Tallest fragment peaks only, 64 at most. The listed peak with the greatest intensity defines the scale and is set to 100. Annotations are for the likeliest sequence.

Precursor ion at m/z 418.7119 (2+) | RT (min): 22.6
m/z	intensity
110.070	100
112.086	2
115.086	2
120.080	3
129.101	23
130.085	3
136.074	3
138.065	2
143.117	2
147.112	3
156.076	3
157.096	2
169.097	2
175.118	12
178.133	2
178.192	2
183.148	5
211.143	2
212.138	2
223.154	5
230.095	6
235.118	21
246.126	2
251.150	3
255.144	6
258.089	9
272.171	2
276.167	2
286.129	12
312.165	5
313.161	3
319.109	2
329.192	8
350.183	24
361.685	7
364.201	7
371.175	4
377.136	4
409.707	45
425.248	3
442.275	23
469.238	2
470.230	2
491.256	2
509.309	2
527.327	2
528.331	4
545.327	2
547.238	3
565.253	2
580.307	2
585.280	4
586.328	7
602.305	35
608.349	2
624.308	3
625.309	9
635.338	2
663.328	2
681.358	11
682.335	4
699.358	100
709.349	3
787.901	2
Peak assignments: 175.118 [y(1)]; 272.171 [y(2)]; 329.192 [y(3)]; 442.275 [y(4)]; 602.305 [y(5)]; 699.358 [y(6)]; 350.183 [y(6)++]; 235.118 [b(2)]; 565.253 [b(5)]; 255.144 [y(2)-NH3]; 312.165 [y(3)-NH3]; 425.248 [y(4)-NH3]; 585.280 [y(5)-NH3]; 682.335 [y(6)-NH3]; 377.136 [b(3)-H2O]; 547.238 [b(5)-H2O]; 409.707 [precursor-H2O++]; 230.095 [PC[Carbamidomethyl]-CO internal]; 258.089 [PC[Carbamidomethyl] internal]; 371.175 [PC[Carbamidomethyl]L internal]; 110.070 [Imm-H]; 112.086 [Imm-R-NH3]
Proposed peptide: HPC[Carbamidomethyl]LGPR [almost certain, 99%]
Modified residues: carbamidomethylation on C3
Intensity explained: 72%
Bond coverage: 6 of 6
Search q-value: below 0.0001
Source protein: Retinal-specific phospholipid-transporting ATPase ABCA4 (ABCA4, P78363)
Position in protein: 1301-1307
Precursor neutral mass: 835.409 Da
Residues the ladder does not order: none

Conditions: Sample from Homo sapiens. Sample conditions: material: retinal pigment epithelium, organelle-enriched fraction; clinical group: early AMD (Minnesota Grading System stage 2). The sample was digested using trypsin. What were the spectra measured on? Orbitrap Fusion Lumos.